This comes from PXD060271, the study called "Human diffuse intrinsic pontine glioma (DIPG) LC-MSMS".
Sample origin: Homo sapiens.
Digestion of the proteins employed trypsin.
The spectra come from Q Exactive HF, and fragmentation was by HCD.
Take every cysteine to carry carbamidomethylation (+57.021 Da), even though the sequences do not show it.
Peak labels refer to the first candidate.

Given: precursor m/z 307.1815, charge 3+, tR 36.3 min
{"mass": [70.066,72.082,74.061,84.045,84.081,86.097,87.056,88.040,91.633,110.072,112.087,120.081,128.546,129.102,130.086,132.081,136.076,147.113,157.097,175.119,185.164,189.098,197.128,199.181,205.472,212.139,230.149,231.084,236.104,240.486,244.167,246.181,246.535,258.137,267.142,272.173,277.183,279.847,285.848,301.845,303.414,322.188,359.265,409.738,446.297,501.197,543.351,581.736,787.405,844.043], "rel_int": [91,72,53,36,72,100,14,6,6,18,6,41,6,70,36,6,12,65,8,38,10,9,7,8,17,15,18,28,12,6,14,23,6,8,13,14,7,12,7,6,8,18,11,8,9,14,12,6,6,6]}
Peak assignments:
y1	147.11
y1++	74.06
y2	246.18
y3	359.27
y4	446.30
y5	543.35
y7++	409.74
b2	230.15
b3++	189.10
y1-H2O	129.10
y1-NH3	130.09
b2-H2O	212.14
precursor-CH4SO+++	285.85
imm. P	70.07
imm. V	72.08
imm. K-NH3	84.08
imm. L/I	86.10
Sequence: TKM[Oxidation]PSLVK (very high)
Modified residues: oxidation on M3
Elemental formula: C40H74N10O12S
Calculated mass: 918.5208 Da
Precursor mass error: +2.0 ppm
Share of listed intensity explained: 61%
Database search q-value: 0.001
Protein: Formin-binding protein 4 (FNBP4, Q8N3X1)
Position in protein: 941-948
Protein's organism: Homo sapiens
Residues the ladder does not order: none